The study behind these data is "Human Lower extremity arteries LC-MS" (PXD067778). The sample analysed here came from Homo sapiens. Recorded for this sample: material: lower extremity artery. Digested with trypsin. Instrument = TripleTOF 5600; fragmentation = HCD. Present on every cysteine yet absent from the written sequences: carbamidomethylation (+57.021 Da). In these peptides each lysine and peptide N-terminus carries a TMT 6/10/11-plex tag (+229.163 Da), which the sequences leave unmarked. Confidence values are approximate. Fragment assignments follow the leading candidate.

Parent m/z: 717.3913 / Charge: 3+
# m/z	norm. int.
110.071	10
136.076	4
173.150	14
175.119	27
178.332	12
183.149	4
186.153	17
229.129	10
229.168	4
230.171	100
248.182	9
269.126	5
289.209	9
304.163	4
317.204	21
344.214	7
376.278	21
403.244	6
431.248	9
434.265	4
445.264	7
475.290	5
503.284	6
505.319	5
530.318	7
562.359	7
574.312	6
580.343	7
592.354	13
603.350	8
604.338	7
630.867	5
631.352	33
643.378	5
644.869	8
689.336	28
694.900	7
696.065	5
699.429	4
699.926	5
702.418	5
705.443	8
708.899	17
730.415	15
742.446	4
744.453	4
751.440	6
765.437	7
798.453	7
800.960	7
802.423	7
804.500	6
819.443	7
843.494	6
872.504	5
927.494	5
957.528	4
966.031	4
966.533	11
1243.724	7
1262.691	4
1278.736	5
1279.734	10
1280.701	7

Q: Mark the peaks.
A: 175.119: y1, 230.171: whole tag, 289.209: a1, 304.163: y2, 317.204: b1, 445.264: b2, 574.312: b3, 580.343: b6++, 644.869: b7++, 689.336: b4, 696.065: precursor-CH4SO+++, 708.899: b8++, 765.437: b9++, 798.453: y7-CH4SO, 800.960: b10++, 802.423: b5, 927.494: y8-CH4SO

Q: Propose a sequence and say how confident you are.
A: SQEDLKEQLAM(ox)VER
Confidence: very strong

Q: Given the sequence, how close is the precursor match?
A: With a calculated m/z of 717.3891, the error comes to +3.1 ppm.

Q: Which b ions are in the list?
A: b1, b2, b3, b4, b5, b6, b7, b8, b9 and b10.

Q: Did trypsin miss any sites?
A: n = 1; after K6.